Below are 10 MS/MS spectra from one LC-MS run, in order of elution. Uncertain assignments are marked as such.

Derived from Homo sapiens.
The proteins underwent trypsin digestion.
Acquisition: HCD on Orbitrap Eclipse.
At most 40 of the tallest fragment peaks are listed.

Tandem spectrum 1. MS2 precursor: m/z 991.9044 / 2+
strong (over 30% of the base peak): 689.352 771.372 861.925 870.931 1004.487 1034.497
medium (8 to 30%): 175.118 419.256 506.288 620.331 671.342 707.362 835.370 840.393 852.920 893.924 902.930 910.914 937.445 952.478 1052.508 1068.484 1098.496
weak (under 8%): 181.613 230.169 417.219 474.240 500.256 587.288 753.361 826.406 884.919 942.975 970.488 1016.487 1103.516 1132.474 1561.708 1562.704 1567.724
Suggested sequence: [+304.2071]-NSNS[+79.9663]PPS[+79.9663]PSSM[+15.9949]NQR
Estimated probability: 75%
Not ruled out: [+304.2071]-NSNS[+79.9663]PPSPS[+79.9663]SM[+15.9949]NQR (confidence 5%); [+304.2071]-NSNSPPS[+79.9663]PS[+79.9663]SM[+15.9949]NQR (confidence 5%)
Source protein: Interferon regulatory factor 2-binding protein 2 (IRF2BP2, Q7Z5L9)
Protein's organism: Homo sapiens
Peaks accounted for under the best match: 175.12 (y(1)) | 417.22 (y(3)) | 419.26 (b(1)) | 500.26 (y(4)-CH4SO) | 506.29 (b(2)) | 587.29 (y(5)-CH4SO) | 620.33 (b(3)) | 689.35 (b(4)-H3PO4) | 771.37 (y(7)-CH4SO) | 835.37 (y(7)) | 1098.50 (y(10)-H3PO4) | 1132.47 (y(10)-CH4SO)

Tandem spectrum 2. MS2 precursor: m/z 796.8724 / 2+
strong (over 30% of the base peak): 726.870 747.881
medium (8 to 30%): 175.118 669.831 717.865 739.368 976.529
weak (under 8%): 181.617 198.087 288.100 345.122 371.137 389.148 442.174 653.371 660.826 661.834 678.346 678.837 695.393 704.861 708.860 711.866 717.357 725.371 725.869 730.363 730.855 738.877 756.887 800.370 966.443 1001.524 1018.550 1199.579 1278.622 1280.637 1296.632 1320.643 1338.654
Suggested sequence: [+42.0106]-MNTAPSRPS[+79.9663]PTRR
Estimated probability: 80%
Not ruled out: [+42.0106]-MNTAPSRPSPT[+79.9663]RR (confidence 5%)
Source protein: Nuclear receptor coactivator 5 (NCOA5, Q9HCD5)
Protein's organism: Homo sapiens
Peaks accounted for under the best match: 175.12 (y(1)) | 288.10 (b(2)) | 371.14 (b(3)-H2O) | 389.15 (b(3)) | 442.17 (b(4)-H2O) | 660.83 (b(12)-H3PO4^2+) | 695.39 (y(6)-H3PO4) | 747.88 (p-H3PO4^2+) | 800.37 (b(7)) | 966.44 (b(9)-H3PO4) | 1320.64 (b(12)-H3PO4)

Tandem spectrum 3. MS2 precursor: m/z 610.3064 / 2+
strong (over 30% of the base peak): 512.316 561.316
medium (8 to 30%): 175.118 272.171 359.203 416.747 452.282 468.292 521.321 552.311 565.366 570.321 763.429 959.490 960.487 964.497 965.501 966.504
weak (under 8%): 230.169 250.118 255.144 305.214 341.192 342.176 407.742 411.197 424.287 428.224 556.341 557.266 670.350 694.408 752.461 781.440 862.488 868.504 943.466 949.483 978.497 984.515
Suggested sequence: [+304.2071]-FLES[+79.9663]PSR
Estimated probability: 98%
Chemical formula: C45[13C]7H84N11[15N]2O18P
Monoisotopic mass: 1218.5970 Da
Matched intensity: 45%
Source protein: YEATS domain-containing protein 2 (YEATS2, Q9ULM3)
Protein's organism: Homo sapiens
Peaks accounted for: 175.12 (y(1)) | 305.21 (intact tag) | 341.19 (y(3)-H2O) | 342.18 (y(3)-NH3) | 359.20 (y(3)) | 424.29 (a(1)) | 428.22 (y(4)-H3PO4) | 452.28 (b(1)) | 557.27 (y(5)-H3PO4) | 561.32 (p-H3PO4^2+) | 565.37 (b(2)) | 670.35 (y(6)-H3PO4) | 694.41 (b(3)) | 763.43 (b(4)-H3PO4)

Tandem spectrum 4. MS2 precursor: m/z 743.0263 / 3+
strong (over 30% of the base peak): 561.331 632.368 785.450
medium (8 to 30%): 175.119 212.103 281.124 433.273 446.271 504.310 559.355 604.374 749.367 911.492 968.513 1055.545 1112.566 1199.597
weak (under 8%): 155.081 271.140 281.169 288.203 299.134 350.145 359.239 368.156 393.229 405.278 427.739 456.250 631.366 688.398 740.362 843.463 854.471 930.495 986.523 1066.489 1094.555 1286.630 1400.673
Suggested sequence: [+304.2071]-QAGAPGGSSGSGGS[+79.9663]PELSALR
Estimated probability: 99%
Chemical formula: C82[13C]7H149N26[15N]2O36P
Monoisotopic mass: 2226.0602 Da
Matched intensity: 92%
Source protein: Angiomotin-like protein 2 (AMOTL2, Q9Y2J4)
Protein's organism: Homo sapiens
Peaks accounted for: 155.08 (internal PG) | 175.12 (y(1)) | 212.10 (internal PGG) | 288.20 (y(2)) | 299.13 (internal PGGS) | 359.24 (y(3)) | 393.23 (y(7)^2+) | 405.28 (a(1)) | 427.74 (y(8)-H3PO4^2+) | 433.27 (b(1)) | 446.27 (y(4)) | 456.25 (y(9)-H3PO4^2+) | 504.31 (b(2)) | 559.36 (y(5)) | 561.33 (b(3)) | 604.37 (a(4)) | 632.37 (b(4)) | 688.40 (y(6)) | 749.37 (y(17)-H3PO4^2+) | 785.45 (y(7)) | 843.46 (b(7)) | 854.47 (y(8)-H3PO4) | 911.49 (y(9)-H3PO4) | 930.50 (b(8)) | 968.51 (y(10)-H3PO4) | 1055.55 (y(11)-H3PO4) | 1066.49 (y(10)) | 1112.57 (y(12)-H3PO4) | 1199.60 (y(13)-H3PO4) | 1286.63 (y(14)-H3PO4) | 1400.67 (y(16)-H3PO4)

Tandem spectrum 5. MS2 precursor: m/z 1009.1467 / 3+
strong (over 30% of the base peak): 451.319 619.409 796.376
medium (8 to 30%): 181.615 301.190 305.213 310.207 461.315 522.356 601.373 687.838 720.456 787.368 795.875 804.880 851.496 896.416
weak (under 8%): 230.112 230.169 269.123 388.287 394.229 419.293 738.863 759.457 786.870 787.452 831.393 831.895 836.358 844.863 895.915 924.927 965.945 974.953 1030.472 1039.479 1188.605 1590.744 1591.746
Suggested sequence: [+304.2071]-RAS[+79.9663]WASENGETDAEGTQMTPAK[+304.2071]
Estimated probability: 98%
Chemical formula: C111[13C]14H200N31[15N]4O47PS
Monoisotopic mass: 3024.4145 Da
Matched intensity: 80%
Source protein: General transcription factor 3C polypeptide 1 (GTF3C1, Q12789)
Protein's organism: Homo sapiens
Peaks accounted for: 230.11 (internal TQ) | 301.19 (b(3)-H3PO4^2+) | 305.21 (intact tag) | 310.21 (y(3)^2+) | 394.23 (b(4)-H3PO4^2+) | 451.32 (y(1)) | 461.32 (b(1)) | 522.36 (y(2)) | 601.37 (b(3)-H3PO4) | 619.41 (y(3)) | 687.84 (b(10)-H3PO4^2+) | 720.46 (y(4)) | 787.45 (b(4)-H3PO4) | 795.88 (b(12)-H3PO4^2+) | 796.38 (b(12)-H3PO4^2+ isotope) | 831.39 (b(13)-H3PO4^2+) | 831.90 (b(13)-H3PO4^2+ isotope) | 836.36 (b(12)-NH3^2+) | 844.86 (b(12)^2+) | 851.50 (y(5)) | 895.92 (b(14)-H3PO4^2+) | 896.42 (b(14)-H3PO4^2+ isotope) | 974.95 (b(16)-H3PO4^2+) | 1188.61 (b(8)-H3PO4) | 1590.74 (b(12)-H3PO4) | 1591.75 (b(12)-H3PO4 isotope)

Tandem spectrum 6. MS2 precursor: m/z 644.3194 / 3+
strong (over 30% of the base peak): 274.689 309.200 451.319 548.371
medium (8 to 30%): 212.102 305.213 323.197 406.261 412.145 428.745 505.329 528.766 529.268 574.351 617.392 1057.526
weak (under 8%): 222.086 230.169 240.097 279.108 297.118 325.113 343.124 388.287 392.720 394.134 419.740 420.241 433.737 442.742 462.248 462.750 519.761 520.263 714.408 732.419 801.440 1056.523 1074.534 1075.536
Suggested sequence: [+304.2071]-TVS[+79.9663]ASS[+79.9663]TGDLPK[+304.2071]
Estimated probability: 50%
Not ruled out: [+304.2071]-TVS[+79.9663]ASST[+79.9663]GDLPK[+304.2071] (confidence 40%)
Source protein: SRSF protein kinase 2 (SRPK2, P78362)
Protein's organism: Homo sapiens
Peaks accounted for under the best match: 274.69 (y(2)^2+) | 305.21 (intact tag) | 406.26 (b(1)) | 451.32 (y(1)) | 505.33 (b(2)) | 548.37 (y(2)) | 574.35 (b(3)-H3PO4) | 732.42 (b(5)-H3PO4)

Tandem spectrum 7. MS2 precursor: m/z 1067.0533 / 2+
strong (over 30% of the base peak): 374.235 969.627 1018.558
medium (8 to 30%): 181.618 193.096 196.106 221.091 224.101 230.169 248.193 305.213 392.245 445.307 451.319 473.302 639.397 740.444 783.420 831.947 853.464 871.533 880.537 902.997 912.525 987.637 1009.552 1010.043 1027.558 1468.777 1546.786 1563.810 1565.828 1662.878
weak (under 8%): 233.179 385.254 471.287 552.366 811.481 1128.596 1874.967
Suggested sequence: [+304.2071]-S[+79.9663]PPPELTDTATSTK[+304.2071]
Estimated probability: 90%
Chemical formula: C77[13C]14H152N17[15N]4O34P
Monoisotopic mass: 2132.0899 Da
Matched intensity: 17%
Source protein: Proliferation marker protein Ki-67 (MKI67, P46013)
Protein's organism: Homo sapiens
Peaks accounted for: 305.21 (intact tag) | 451.32 (y(1)) | 471.29 (b(2)-H3PO4) | 552.37 (y(2)) | 639.40 (y(3)) | 740.44 (y(4)) | 811.48 (y(5)) | 912.53 (y(6)) | 1009.55 (y(7)-H2O) | 1027.56 (y(7)) | 1128.60 (y(8))

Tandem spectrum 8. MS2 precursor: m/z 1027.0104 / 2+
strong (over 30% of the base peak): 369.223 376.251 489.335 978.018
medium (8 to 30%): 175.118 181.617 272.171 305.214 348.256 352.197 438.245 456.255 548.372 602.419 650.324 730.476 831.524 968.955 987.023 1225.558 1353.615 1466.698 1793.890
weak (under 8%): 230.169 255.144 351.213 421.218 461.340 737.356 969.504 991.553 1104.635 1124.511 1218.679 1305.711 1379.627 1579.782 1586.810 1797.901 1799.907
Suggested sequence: [+304.2071]-ALIQTC[+57.0215]LNSPDS[+79.9663]PPR
Estimated probability: 98%
Chemical formula: C78[13C]7H143N22[15N]2O30PS
Monoisotopic mass: 2052.0036 Da
Matched intensity: 80%
Source protein: Serum response factor (SRF, P11831)
Protein's organism: Homo sapiens
Peaks accounted for: 175.12 (y(1)) | 255.14 (y(2)-NH3) | 272.17 (y(2)) | 305.21 (intact tag) | 348.26 (a(1)) | 351.21 (y(3)-H2O) | 352.20 (y(3)-NH3) | 369.22 (y(3)) | 376.25 (b(1)) | 438.25 (y(4)-H3PO4) | 461.34 (a(2)) | 489.34 (b(2)) | 602.42 (b(3)) | 650.32 (y(6)-H3PO4) | 730.48 (b(4)) | 737.36 (y(7)-H3PO4) | 831.52 (b(5)) | 978.02 (p-H3PO4^2+) | 991.55 (b(6)) | 1104.64 (b(7)) | 1124.51 (y(10)-H3PO4) | 1218.68 (b(8)) | 1225.56 (y(11)-H3PO4) | 1305.71 (b(9)) | 1353.62 (y(12)-H3PO4) | 1466.70 (y(13)-H3PO4) | 1579.78 (y(14)-H3PO4) | 1586.81 (b(12)-H3PO4)

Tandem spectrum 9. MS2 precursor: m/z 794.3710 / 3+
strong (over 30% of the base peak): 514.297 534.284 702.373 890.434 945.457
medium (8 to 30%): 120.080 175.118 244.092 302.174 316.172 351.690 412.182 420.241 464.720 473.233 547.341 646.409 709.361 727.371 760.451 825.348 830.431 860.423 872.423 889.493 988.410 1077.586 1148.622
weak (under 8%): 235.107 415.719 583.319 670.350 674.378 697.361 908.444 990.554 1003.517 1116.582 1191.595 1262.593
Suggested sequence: [+304.2071]-DNPAQDFSTLYGSS[+79.9663]PLER
Estimated probability: 98%
Chemical formula: C94[13C]7H155N24[15N]2O38P
Monoisotopic mass: 2380.0909 Da
Matched intensity: 66%
Source protein: Mediator of RNA polymerase II transcription subunit 1 (MED1, Q15648)
Protein's organism: Homo sapiens
Peaks accounted for: 120.08 (immonium F) | 175.12 (y(1)) | 235.11 (internal FS) | 244.09 (internal QD) | 412.18 (internal PAQD) | 420.24 (b(1)) | 514.30 (y(4)) | 534.28 (b(2)) | 583.32 (y(5)-H3PO4) | 670.35 (y(6)-H3PO4) | 674.38 (a(4)) | 702.37 (b(4)) | 727.37 (y(7)-H3PO4) | 825.35 (y(7)) | 830.43 (b(5)) | 890.43 (y(8)-H3PO4) | 945.46 (b(6)) | 988.41 (y(8)) | 1003.52 (y(9)-H3PO4) | 1191.60 (y(11)-H3PO4) | 1262.59 (b(9)-H2O)

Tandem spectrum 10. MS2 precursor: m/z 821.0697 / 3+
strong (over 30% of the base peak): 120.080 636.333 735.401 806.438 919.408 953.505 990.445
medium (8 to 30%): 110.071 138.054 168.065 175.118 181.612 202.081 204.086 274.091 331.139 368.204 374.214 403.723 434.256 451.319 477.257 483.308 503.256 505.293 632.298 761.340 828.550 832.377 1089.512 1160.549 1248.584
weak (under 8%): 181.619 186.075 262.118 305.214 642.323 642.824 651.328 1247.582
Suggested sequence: [+304.2071]-EAMVAFFNSAVASAEEEQAR
Estimated probability: 99%
Chemical formula: C100[13C]7H166N26[15N]2O36S
Monoisotopic mass: 2460.1916 Da
Matched intensity: 73%
Source protein: Golgin subfamily A member 2 (GOLGA2, Q08379)
Protein's organism: Homo sapiens
Peaks accounted for: 120.08 (immonium F) | 175.12 (y(1)) | 202.08 (internal NS) | 262.12 (internal FN) | 305.21 (intact tag) | 374.21 (y(3)) | 434.26 (b(1)) | 503.26 (y(4)) | 505.29 (b(2)) | 632.30 (y(5)) | 636.33 (b(3)) | 735.40 (b(4)) | 761.34 (y(6)) | 806.44 (b(5)) | 832.38 (y(7)) | 919.41 (y(8)) | 953.51 (b(6)) | 990.45 (y(9)) | 1089.51 (y(10)) | 1160.55 (y(11)) | 1247.58 (y(12)) | 1248.58 (y(12) isotope)